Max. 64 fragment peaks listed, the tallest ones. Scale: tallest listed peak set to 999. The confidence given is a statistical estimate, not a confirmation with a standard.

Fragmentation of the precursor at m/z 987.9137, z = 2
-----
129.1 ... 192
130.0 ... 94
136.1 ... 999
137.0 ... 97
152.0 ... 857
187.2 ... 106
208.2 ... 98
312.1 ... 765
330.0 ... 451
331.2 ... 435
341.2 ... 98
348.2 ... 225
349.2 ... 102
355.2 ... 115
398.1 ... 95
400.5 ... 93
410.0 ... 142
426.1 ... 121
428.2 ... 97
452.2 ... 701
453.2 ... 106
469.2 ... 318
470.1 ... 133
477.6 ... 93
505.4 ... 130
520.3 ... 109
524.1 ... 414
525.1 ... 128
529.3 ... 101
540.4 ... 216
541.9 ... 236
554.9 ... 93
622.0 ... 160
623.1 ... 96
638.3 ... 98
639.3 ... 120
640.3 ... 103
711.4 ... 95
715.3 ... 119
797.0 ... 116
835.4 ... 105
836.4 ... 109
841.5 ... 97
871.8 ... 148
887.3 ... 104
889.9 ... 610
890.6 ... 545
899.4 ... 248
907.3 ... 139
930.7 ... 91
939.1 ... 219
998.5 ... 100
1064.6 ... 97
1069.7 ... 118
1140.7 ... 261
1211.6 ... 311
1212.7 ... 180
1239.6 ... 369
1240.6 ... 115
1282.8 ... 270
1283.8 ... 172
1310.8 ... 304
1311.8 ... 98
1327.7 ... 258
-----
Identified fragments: 129.1 [y1-H2O] | 187.2 [b2] | 341.2 [b4-H2O] | 400.5 [y4-H3PO4] | 638.3 [y6-H3PO4] | 715.3 [b7] | 835.4 [y7] | 939.1 [parent-H3PO4^2+] | 998.5 [b10] | 1069.7 [b11] | 1140.7 [b12] | 1239.6 [b13] | 1240.6 [b13 iso1] | 1310.8 [b14] | 1311.8 [b14 iso1]
Leading candidate: GEATAERPGEAAVAS[Phospho]S[Phospho]PSK (fairly confident, 95%)
Modified residues: phosphorylation on S15 and phosphorylation on S16 | Molecular formula: C74H125N23O36P2 | Explained intensity: 17% | Order not fixed by the main ion series: G1-E2, A3-R7, P8-E10, S15-K19

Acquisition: Species sampled: Mus musculus. Acquisition was done on Orbitrap Fusion Lumos. Fragment tolerance: 0.5 m/z.